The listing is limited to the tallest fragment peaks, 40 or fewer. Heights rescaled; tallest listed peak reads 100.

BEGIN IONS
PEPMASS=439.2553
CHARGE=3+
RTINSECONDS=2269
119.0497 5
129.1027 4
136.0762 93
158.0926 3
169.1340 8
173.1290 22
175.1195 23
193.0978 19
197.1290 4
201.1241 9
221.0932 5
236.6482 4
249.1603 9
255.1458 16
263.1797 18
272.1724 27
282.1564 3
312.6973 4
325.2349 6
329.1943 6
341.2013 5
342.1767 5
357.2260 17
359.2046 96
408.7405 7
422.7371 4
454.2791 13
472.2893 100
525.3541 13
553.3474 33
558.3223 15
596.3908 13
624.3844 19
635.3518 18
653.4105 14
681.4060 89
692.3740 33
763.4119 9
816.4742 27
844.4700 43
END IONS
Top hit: SIRPVAGYLSPR (prob. 99%)
Formula: C59H98N18O16
Calculated monoisotopic mass: 1314.7408 Da
Matched intensity: 93%
Bond coverage: 10 of 11
From protein: Tryptophan 5-hydroxylase 1 (TPH1, P17752)
Observed mass: 1314.744 Da
Residues the ladder does not order: S1-I2
Explained peaks: 136.08 imm(Y); 158.09 y1-NH3; 169.13 internal PV-CO; 173.13 a2; 175.12 y1; 193.10 internal GY-CO; 197.13 internal PV; 201.12 b2; 221.09 internal GY; 236.65 y4++; 255.15 y2-NH3; 272.17 y2; 312.70 b6++; 342.18 y3-NH3; 357.23 b3; 359.20 y3; 422.74 b8++; 454.28 b4; 472.29 y4; 525.35 a5; 553.35 b5; 558.32 y10++; 596.39 a6; 624.38 b6; 635.35 y5; 653.41 a7; 681.41 b7; 692.37 y6; 763.41 y7; 816.47 a8; 844.47 b8

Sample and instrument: The material is from Homo sapiens. Acquired with HCD fragmentation.